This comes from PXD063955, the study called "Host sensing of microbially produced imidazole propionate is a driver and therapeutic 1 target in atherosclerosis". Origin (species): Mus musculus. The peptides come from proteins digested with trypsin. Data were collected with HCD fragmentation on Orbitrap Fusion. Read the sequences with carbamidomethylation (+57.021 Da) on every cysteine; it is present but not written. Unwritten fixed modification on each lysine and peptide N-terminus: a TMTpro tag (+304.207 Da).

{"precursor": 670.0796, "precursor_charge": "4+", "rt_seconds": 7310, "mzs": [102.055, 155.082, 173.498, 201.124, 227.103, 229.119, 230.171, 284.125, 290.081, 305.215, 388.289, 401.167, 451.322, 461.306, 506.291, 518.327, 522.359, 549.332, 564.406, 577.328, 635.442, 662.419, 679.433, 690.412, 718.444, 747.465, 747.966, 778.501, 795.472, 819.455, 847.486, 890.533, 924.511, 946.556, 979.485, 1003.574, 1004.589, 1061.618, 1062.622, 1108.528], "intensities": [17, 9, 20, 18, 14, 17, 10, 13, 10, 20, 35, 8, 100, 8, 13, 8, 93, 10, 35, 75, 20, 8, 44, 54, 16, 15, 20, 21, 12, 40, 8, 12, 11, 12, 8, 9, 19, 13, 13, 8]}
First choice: SGGAIECETAENTEECIAK (near certain)
Calculated mass: 2676.2868 Da | Error: +0.9 ppm | Matched intensity: 56% | Peptide ends: one end was not made by the enzyme
Peak identities: immonium E 102.055, int(EC) 290.081, whole tag 305.215, y1 451.322, b3 506.291, y2 522.359, a4 549.332, b4 577.328, y3 635.442, a5 662.419, b5 690.412, y4 795.472, b6 819.455, y5 924.511, b7 979.485, b8 1108.528